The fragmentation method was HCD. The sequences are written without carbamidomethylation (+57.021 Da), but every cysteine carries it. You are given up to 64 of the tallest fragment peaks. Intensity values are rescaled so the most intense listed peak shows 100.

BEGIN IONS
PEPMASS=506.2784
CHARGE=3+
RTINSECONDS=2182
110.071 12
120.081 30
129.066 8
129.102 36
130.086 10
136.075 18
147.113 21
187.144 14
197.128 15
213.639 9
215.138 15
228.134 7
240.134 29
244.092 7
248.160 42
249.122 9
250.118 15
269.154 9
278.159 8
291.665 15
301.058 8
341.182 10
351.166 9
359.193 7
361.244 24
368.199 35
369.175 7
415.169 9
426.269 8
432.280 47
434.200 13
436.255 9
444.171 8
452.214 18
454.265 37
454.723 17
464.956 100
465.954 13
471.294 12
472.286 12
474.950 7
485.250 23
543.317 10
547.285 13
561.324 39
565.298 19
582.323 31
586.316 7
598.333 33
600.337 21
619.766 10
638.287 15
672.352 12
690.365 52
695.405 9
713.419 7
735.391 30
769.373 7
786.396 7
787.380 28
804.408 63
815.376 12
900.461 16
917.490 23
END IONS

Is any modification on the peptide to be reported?
No modification to report.

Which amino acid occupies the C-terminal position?
K, lysine.

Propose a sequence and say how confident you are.
LRAMQLNEEALTK
Conf.: 0.99

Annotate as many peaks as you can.
129.102 -> y1-H2O, 130.086 -> y1-NH3, 147.113 -> y1, 187.144 -> int. LT-CO, 197.128 -> int. LT-H2O, 215.138 -> int. LT, 228.134 -> int. LN, 244.092 -> int. NE, 248.160 -> y2, 291.665 -> b5-H2O++, 361.244 -> y3, 432.280 -> y4, 444.171 -> int. NEEA, 543.317 -> y5-H2O, 561.324 -> y5, 582.323 -> b5-H2O, 672.352 -> y6-H2O, 690.365 -> y6, 695.405 -> b6-H2O, 786.396 -> y7-H2O, 787.380 -> y7-NH3, 804.408 -> y7, 900.461 -> y8-NH3, 917.490 -> y8

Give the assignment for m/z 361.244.
It is y3 at m/z 361.244: the last 3 residues (LTK), charge 1+.

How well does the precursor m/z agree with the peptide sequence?
The computed m/z is 506.2766; the error is therefore +3.6 ppm.

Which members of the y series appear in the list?
y1, y2, y3, y4, y5, y6, y7 and y8.

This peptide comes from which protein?
POTE ankyrin domain family member D (POTED, Q86YR6), residues 569 to 581.